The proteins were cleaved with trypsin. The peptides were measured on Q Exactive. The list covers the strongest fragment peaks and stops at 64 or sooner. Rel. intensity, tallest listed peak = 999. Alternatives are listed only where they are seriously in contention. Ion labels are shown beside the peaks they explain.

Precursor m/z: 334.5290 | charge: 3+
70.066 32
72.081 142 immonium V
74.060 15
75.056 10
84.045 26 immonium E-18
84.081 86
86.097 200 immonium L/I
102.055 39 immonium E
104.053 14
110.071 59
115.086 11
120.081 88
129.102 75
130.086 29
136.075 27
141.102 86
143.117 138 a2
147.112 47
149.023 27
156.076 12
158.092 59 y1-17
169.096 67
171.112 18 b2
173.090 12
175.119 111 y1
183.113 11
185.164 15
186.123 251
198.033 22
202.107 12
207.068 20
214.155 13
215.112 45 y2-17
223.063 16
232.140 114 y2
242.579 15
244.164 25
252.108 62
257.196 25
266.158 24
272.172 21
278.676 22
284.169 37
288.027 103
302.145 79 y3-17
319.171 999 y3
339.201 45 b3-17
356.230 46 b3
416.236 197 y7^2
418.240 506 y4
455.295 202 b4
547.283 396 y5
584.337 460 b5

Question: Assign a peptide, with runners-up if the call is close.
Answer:
  GIK(+57.02)VEVSGR	good, 90%

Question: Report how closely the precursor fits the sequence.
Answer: The expected m/z is 334.5295, making the error -1.4 ppm.

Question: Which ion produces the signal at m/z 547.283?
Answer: m/z 547.283 is y5: the last 5 residues (EVSGR), charge 1+.